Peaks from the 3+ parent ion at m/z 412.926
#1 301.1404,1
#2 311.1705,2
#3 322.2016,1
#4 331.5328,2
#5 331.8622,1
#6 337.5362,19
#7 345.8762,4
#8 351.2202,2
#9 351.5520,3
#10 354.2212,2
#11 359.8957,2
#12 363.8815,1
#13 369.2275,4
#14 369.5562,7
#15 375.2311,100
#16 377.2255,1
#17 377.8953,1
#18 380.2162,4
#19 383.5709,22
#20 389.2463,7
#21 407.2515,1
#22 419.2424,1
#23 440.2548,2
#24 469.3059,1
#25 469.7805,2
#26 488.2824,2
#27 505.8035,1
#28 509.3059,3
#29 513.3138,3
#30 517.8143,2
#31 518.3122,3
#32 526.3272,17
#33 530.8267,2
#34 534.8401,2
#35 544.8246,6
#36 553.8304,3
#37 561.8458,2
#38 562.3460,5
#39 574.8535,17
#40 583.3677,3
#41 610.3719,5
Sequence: APNQRRRLLL
Est. probability: 0.90
Monoisotopic mass: 1235.7575 Da
Explained intensity: 21%
Cleavages seen: 3 of 9
Source protein: tRNA (34-2'-O)-methyltransferase regulator WDR6 (WDR6, Q9NNW5)
Observed mass: 1235.756 Da
Identified fragments: 574.8535 (y9-NH3++); 526.3272 (y8-NH3++); 389.2463 (y9+++); 544.8246 (b9-NH3++); 583.3677 (y9++); 534.8401 (y8++); 488.2824 (b8-NH3++); 440.2548 (b7++); 469.3059 (y7-NH3++); 407.2515 (precursor-NH3+++)

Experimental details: Sample: Homo sapiens. Experimental condition: extract: HLA ligand immunoaffinity purification; method: Orbitrap Fusion Lumos DDA. Enzyme: none (no digestion step). Fragmentation method: CID.